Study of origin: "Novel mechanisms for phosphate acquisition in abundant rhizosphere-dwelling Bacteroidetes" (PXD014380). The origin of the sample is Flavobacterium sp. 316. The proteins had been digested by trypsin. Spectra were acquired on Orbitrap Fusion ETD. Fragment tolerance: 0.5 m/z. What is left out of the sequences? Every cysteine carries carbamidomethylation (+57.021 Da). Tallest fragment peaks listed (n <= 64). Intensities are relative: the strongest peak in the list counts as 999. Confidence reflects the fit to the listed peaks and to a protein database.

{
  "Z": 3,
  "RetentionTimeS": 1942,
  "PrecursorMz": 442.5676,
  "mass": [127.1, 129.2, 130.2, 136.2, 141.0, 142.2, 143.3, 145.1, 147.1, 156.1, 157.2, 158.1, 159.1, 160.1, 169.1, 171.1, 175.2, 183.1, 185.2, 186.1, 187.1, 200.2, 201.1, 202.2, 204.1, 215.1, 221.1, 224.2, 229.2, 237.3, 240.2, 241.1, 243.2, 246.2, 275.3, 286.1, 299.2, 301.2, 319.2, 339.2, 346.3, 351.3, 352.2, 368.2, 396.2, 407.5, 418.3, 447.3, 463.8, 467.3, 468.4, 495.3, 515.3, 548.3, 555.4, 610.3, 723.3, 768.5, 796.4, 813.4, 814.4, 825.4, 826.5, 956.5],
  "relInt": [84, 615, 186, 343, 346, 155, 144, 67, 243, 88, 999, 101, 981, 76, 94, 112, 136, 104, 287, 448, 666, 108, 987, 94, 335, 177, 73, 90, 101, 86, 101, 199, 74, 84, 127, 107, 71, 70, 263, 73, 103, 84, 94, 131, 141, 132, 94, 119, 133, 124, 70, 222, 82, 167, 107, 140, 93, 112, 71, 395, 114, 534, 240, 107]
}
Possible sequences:
1. ALGGAMGGYTTAKK, probability 99%
Mods: none | Formula: C57H96N16O18S | Theoretical neutral mass: 1324.6809 Da | Precursor mass error: +0.0 ppm | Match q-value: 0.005 | Observed mass: 1324.681 Da | Order taken from the database: A1-L2, G8-Y9
Ion assignments: y1+ 147.1 | y2+ 275.3 | y3+ 346.3 | y4+ 447.3 | y5+ 548.3 | y7+ 768.5 | y8+ 825.4 | y9+ 956.5 | b2+ 185.2 | b4+ 299.2 | y1-H2O+ 129.2 | b5-H2O+ 352.2 | a2+ 157.2 | b3-H2O+ or y4++ 224.2 | immonium Y 136.2 | y8+ M+1 826.5